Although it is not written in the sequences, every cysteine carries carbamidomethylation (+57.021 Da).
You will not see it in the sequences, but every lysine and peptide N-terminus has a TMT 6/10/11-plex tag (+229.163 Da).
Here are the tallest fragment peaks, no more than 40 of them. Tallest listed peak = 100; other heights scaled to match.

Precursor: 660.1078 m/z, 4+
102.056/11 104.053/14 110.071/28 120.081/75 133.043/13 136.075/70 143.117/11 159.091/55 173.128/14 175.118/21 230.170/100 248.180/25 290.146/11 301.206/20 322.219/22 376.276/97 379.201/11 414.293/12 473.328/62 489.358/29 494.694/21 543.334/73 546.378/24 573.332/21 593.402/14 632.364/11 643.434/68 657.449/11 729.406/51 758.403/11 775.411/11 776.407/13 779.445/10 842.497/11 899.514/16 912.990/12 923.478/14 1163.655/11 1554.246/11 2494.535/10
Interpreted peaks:
ion	m/z
immonium E	102.06
immonium Y	136.08
immonium W	159.09
tag ion	230.17
b1	301.21
y4²⁺	322.22
y1	376.28
b2	414.29
y2	489.36
b3	543.33
y3	546.38
y4	643.43
b4	729.41
b5	842.50
b6	899.51
Interpretation: ALEWIGSIDSSGNTGYNPGLK
How sure: fairly confident
Modifications: only the fixed ones | Share of listed intensity explained: 59% | Protein match: Ig heavy chain variable region (A0A6B9SBJ3) | Location: 44-64 | Organism: Bos taurus | Residues the ladder does not order: S7-N17

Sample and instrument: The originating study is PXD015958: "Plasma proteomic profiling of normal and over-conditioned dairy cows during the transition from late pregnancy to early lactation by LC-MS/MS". The specimen is from Bos taurus. Experimental condition: strain: Holstein; material: blood plasma. Proteolysis: trypsin. Instrument used: Q Exactive Plus.